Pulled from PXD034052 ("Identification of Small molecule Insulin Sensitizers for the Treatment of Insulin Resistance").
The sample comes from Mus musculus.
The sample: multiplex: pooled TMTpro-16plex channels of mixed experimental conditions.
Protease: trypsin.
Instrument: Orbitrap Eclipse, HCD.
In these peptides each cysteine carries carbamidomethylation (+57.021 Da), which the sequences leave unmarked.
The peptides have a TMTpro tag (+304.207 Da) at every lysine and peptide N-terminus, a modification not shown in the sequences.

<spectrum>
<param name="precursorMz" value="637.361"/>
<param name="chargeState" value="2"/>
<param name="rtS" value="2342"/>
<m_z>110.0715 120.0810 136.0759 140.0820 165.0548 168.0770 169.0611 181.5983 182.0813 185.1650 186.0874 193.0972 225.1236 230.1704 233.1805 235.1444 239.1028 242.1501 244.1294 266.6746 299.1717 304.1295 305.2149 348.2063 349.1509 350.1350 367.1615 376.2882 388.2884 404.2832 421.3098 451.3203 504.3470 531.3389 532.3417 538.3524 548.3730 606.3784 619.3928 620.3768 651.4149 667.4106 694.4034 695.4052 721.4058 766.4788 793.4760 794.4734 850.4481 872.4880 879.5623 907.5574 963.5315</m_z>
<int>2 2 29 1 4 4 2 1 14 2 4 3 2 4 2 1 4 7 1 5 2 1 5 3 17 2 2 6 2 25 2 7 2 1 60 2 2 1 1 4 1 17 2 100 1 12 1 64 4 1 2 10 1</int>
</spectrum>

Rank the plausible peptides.
VQYVIQGY
Estimated probability: 99%
Competing matches: none found

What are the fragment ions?
136.0759 is Imm-Y; 182.0813 is y1; 186.0874 is int QG; 239.1028 is y2; 242.1501 is int IQ; 299.1717 is int IQG; 305.2149 is whole tag; 349.1509 is y3-H2O; 350.1350 is y3-NH3; 367.1615 is y3; 376.2882 is a1; 404.2832 is b1; 504.3470 is a2; 532.3417 is b2; 667.4106 is a3; 695.4052 is b3; 766.4788 is a4; 794.4734 is b4; 879.5623 is a5; 907.5574 is b5

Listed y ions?
y1, y2 and y3.